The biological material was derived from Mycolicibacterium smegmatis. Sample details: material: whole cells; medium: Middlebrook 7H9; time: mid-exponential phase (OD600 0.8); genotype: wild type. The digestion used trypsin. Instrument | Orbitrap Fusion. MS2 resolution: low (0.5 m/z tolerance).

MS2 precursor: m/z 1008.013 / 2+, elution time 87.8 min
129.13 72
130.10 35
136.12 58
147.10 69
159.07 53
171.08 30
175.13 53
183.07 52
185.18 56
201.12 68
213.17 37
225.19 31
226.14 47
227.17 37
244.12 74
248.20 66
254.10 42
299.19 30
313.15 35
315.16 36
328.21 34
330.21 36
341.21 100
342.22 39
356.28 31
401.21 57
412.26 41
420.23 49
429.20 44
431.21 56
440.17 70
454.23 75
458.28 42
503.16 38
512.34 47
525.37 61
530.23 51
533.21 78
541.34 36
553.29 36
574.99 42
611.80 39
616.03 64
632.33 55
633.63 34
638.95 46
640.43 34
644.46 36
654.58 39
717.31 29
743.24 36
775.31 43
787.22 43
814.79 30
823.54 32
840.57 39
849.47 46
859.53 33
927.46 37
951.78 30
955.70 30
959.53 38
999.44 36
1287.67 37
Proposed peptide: VTAEEVVDDVVKDTAEAPK, 99%
Mods: none; Elemental formula: C86H143N21O34; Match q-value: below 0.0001; Taxon: Mycolicibacterium smegmatis; Residues the ladder does not order: V1-T2, A3-E4, D8-V11, K12-E16, A17-P18
Labelled peaks:
129.13 72 y1-18
130.10 35 unassigned
136.12 58 unassigned
147.10 69 y1
159.07 53 unassigned
171.08 30 unassigned
175.13 53 unassigned
183.07 52 b2-18
185.18 56 unassigned
201.12 68 b2
213.17 37 unassigned
225.19 31 unassigned
226.14 47 y2-18
227.17 37 unassigned
244.12 74 y2 or a3
248.20 66 unassigned
254.10 42 b3-18
299.19 30 unassigned
313.15 35 unassigned
315.16 36 y3
328.21 34 unassigned
330.21 36 unassigned
341.21 100 unassigned
342.22 39 unassigned
356.28 31 unassigned
401.21 57 b4
412.26 41 unassigned
420.23 49 unassigned
429.20 44 unassigned
431.21 56 unassigned
440.17 70 unassigned
454.23 75 unassigned
458.28 42 unassigned
503.16 38 unassigned
512.34 47 unassigned
525.37 61 unassigned
530.23 51 b5
533.21 78 unassigned
541.34 36 unassigned
553.29 36 unassigned
574.99 42 unassigned
611.80 39 unassigned
616.03 64 unassigned
632.33 55 unassigned
633.63 34 unassigned
638.95 46 unassigned
640.43 34 unassigned
644.46 36 y12^2
654.58 39 unassigned
717.31 29 unassigned
743.24 36 unassigned
775.31 43 unassigned
787.22 43 unassigned
814.79 30 unassigned
823.54 32 unassigned
840.57 39 unassigned
849.47 46 unassigned
859.53 33 y8
927.46 37 unassigned
951.78 30 unassigned
955.70 30 unassigned
959.53 38 unassigned
999.44 36 unassigned
1287.67 37 y12